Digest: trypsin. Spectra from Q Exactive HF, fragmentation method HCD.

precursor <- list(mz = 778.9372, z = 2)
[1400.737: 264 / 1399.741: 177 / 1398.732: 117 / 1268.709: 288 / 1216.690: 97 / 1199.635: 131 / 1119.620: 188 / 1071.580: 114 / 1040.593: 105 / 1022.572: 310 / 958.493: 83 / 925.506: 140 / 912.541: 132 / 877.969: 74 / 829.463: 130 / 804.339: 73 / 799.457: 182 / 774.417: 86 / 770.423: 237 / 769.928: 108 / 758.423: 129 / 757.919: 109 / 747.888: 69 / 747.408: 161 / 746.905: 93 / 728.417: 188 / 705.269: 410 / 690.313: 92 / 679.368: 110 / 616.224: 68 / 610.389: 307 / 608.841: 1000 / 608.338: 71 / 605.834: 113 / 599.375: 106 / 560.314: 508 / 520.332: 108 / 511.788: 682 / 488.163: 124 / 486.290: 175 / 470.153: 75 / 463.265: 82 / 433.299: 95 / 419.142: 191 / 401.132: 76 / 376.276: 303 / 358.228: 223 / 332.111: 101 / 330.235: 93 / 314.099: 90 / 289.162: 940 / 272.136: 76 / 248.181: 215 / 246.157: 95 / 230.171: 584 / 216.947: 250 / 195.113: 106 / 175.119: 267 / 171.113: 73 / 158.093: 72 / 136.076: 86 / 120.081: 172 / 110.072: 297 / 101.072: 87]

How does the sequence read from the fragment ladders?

Precursor m/z 778.9372, charge 2+, neutral mass 1555.860 Da.

For the y series, read from the C-terminus and start from water plus a proton (19.018):
y1 175.119: +156.101 = R
y? 289.162: +114.043 = tentatively N, or G + G
y? 758.423: +469.261 = residues not identified by this step
y? 829.463: +71.040 = A
y? 958.493: +129.030 = E
y? 1071.580: +113.087 = L/I
y? 1199.635: +128.055 = Q
Spacing between the final y ion and MH+: 357.23 = Q with the terminal +229.16

b ladder (N-terminus first), start = proton (1.007):
b1 358.228: +357.221 = Q with the terminal +229.16
b2 486.290: +128.062 = Q
b3 599.375: +113.085 = L/I
b4 728.417: +129.042 = E
b5 799.457: +71.040 = A
b6 912.541: +113.084 = L/I
b7 1040.593: +128.052 = Q
b9 1268.709: +228.116 = perhaps D + L/I, or E + V (order unknown)
Difference between MH+ less water and the last b ion: 270.15 = perhaps N + R (order unknown)

Reading, N- to C-terminus: (+229.16)-QQLEALQ[228.116][114.043]R (unresolved stretches are given as masses). L = Leu or Ile.

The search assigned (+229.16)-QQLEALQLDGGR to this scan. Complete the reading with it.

LD weighs 228.111, for the gap of 228.116.
GG weighs 114.043, for the gap of 114.043.
The whole peptide comes to 1555.852 Da, against 1555.860 measured.

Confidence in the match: 0.99
Marked peaks: imm(Q) at 101.07; y1-NH3 at 158.09; y1 at 175.12; intact tag at 230.17; y3-NH3 at 272.14; y3 at 289.16; a1 at 330.24; b1 at 358.23; b2 at 486.29; b3 at 599.38; b4 at 728.42; y7 at 758.42; precursor-H2O^2 at 769.93; precursor-NH3^2 at 770.42; b5 at 799.46; y8 at 829.46; b6 at 912.54; y9 at 958.49; b7-H2O at 1022.57; b7 at 1040.59; y10 at 1071.58; y11 at 1199.64; b9 at 1268.71